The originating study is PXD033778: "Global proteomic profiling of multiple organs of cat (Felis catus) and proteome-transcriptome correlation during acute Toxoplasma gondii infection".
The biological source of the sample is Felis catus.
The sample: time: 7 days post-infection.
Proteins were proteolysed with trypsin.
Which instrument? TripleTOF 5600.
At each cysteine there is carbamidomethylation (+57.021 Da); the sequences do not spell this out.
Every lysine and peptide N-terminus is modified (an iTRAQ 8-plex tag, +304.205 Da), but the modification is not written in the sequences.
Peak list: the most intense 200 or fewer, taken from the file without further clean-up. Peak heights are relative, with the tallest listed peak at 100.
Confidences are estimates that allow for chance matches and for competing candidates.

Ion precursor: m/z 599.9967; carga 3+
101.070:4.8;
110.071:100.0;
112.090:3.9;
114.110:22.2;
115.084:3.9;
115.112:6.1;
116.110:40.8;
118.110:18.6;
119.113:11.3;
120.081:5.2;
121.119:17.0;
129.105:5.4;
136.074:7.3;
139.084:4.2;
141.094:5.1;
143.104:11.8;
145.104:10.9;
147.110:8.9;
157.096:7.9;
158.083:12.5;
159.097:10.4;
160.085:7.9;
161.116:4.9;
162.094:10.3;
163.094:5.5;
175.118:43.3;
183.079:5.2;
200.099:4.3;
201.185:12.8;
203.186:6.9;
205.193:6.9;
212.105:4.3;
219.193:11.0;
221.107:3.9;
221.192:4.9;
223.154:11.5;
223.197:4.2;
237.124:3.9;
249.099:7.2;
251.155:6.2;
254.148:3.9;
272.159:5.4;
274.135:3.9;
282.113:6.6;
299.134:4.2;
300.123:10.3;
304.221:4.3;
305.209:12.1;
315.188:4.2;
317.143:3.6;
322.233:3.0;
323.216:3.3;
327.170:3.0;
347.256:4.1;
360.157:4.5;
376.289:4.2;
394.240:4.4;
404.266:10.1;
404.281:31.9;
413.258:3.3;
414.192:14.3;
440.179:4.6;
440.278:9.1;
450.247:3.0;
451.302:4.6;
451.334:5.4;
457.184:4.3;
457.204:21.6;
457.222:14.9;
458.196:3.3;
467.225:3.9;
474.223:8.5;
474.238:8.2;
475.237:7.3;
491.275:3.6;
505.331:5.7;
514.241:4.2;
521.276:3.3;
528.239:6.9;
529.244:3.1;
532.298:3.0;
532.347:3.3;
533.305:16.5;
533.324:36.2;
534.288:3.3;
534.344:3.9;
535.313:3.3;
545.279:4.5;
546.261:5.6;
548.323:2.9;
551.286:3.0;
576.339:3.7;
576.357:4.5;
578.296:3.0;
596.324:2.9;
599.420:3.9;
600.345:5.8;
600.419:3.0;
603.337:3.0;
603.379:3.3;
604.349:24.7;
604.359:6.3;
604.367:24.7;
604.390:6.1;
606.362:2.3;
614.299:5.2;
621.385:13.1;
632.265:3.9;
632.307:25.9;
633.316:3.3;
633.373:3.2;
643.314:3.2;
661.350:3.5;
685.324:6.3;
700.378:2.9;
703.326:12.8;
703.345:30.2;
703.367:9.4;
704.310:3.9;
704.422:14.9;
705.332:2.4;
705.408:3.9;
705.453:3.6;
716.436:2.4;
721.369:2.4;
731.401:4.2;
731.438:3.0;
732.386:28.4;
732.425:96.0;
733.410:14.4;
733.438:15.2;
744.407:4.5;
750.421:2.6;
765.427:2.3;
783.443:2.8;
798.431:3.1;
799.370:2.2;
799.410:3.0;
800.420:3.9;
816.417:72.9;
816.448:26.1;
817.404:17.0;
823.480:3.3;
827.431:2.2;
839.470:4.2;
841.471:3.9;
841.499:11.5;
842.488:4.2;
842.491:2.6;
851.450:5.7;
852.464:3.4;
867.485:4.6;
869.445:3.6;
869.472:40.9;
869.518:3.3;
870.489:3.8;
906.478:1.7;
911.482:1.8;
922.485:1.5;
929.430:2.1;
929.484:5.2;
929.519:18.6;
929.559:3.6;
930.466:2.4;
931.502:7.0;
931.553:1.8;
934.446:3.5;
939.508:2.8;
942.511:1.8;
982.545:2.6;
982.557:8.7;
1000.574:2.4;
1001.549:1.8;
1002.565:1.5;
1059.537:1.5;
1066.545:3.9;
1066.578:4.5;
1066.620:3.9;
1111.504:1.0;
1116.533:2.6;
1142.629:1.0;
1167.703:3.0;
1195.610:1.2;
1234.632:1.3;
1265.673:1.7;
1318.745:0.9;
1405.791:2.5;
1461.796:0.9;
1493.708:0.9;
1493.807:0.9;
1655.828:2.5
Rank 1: VEAQHILASAPSDR - 0.99
Elemental formula: C70[13C]7H128N23[15N]O25
Error: -0.3 ppm
Matched intensity: 47%
Bond coverage: 10 of 13
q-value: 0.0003
Protein: Pyrroline-5-carboxylate reductase (PYCR3, A0ABI7VU80)
Position in protein: 36-49
Species: Felis catus
Order taken from the database: S9-A10, P11-D13
What each peak is:
ion	m/z
immonium Q	101.070
immonium H	110.071
reporter	114.110
reporter	115.112
reporter	116.110
reporter	118.110
reporter	119.113
reporter	121.119
y1	175.118
int(LAS-H2O)	254.148
int(LAS)	272.159
y3-NH3	360.157
a1	376.289
b1	404.281
int(AQHI)	450.247
y4-NH3	457.204
y4	474.238
a2	505.331
y5-NH3	528.239
y5-NH3 iso1	529.244
b2	533.324
b7²⁺	548.323
a3	576.357
b3	604.359
y6-H2O	614.299
y6	632.307
y6 iso1	633.316
y7-H2O	685.324
y7	703.345
a4	704.422
b4	732.425
y8-NH3	799.410
y8	816.417
b5-NH3	852.464
b5	869.472
y9-H2O	911.482
y9	929.519
b6	982.557
y10	1066.578
y12	1265.673